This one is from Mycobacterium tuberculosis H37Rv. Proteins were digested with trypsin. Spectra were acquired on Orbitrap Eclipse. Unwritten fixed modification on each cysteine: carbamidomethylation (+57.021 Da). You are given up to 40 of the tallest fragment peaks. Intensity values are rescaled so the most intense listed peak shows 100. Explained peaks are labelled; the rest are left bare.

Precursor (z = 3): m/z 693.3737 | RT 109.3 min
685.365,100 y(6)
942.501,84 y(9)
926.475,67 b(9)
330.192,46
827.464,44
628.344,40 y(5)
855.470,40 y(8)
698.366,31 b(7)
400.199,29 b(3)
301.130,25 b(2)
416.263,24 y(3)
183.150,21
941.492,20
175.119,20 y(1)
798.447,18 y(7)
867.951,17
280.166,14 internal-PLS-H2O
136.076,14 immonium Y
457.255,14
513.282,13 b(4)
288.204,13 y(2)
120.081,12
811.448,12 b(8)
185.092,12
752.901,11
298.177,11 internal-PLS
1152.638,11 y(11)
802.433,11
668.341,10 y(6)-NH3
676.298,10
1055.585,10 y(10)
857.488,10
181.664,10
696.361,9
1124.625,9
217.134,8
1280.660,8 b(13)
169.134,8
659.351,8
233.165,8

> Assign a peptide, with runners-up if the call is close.
YHVLGGALDPLSGIGPDQLR (near certain, 99%)

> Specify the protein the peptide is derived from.
Recombination protein RecR (recR, P9WHI3), residues 103 to 122.

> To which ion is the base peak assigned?
For m/z 685.365, the assignment is y(6): the last 6 residues (GPDQLR), charge 1+.

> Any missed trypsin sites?
Zero.

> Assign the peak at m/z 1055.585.
The m/z 1055.585 peak is y(10), meaning the last 10 residues (LSGIGPDQLR), charge 1+.